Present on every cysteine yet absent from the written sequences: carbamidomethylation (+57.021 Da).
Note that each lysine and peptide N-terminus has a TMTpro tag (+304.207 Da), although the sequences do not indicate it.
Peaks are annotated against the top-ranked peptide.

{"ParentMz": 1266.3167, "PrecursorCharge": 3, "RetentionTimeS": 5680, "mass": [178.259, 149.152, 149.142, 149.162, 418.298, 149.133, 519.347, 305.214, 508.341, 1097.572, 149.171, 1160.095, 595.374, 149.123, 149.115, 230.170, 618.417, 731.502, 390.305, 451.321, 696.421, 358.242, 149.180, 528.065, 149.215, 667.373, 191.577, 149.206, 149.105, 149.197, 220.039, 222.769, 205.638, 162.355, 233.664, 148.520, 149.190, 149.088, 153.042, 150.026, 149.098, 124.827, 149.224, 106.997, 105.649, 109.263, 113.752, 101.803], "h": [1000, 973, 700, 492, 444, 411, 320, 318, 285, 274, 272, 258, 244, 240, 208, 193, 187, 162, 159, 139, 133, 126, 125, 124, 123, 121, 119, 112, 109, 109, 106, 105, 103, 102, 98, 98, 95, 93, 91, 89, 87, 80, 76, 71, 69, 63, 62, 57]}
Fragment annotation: y1 (451.32); y2 (508.34); y3 (595.37); y4 (696.42); y8 (1097.57); b1 (418.30); b2 (519.35); b3 (618.42); b4 (731.50); b15++ (1160.10); a1 (390.31); cleaved tag (305.21)
Sequences that fit:
1) LTVLNMMKDDEGEYAFYAGENTTSGK (prob. 0.90)
Molecular formula: C148[13C]21H265N33[15N]6O54S2; Error: +3.3 ppm; Bonds covered: 10 of 25; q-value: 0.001; Protein's organism: Mus musculus; Residues the ladder does not order: N5-A15, F16-A18, G19-T22

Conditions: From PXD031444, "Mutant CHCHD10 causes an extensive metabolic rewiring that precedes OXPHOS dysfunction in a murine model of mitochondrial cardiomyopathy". Taxonomy: Mus musculus. Sample details: material: heart. Digest: trypsin. Fragment spectra were generated by HCD and measured on Orbitrap Fusion Lumos.